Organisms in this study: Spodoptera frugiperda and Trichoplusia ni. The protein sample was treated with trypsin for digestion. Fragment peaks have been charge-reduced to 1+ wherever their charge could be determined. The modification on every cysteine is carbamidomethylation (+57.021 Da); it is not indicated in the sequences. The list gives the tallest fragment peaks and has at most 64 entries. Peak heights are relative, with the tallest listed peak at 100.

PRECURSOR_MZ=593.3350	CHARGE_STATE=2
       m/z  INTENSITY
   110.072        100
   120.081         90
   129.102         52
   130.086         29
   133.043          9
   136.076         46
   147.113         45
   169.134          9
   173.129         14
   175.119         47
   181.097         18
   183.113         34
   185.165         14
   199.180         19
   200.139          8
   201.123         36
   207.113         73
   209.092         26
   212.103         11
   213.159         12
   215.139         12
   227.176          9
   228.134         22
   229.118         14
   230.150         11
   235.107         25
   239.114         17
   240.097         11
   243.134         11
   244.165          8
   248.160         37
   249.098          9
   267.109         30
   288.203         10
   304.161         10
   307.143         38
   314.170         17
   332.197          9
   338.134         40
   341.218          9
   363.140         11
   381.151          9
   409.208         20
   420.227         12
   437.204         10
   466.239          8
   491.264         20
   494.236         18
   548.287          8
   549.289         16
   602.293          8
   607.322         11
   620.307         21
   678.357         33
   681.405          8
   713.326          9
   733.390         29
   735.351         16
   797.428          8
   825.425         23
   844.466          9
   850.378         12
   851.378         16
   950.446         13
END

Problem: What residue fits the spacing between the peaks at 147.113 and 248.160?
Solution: Gap of 101.047 observed, consistent with residue mass 101.048 for threonine (T).

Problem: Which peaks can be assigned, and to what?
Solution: 147.113 is y1, 248.160 is y2, 267.109 is b2, 381.151 is b3, 494.236 is b4, 607.322 is b5, 304.161 is b5^2, 678.357 is b6, 825.425 is b7, 129.102 is y1-18, 130.086 is y1-17, 230.150 is y2-18, 249.098 is b2-18, 363.140 is b3-18, 239.114 is a2, 466.239 is a4, 797.428 is a7, 332.197 is int LAF, 341.218 is int NIL, 110.072 is imm. H, 120.081 is imm. F

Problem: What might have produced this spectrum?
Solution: HENILAFITK
Probability correct: 99%

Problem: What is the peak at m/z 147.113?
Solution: The peak at m/z 147.113 is assigned to y1, which represents the last residue (K), charge 1+.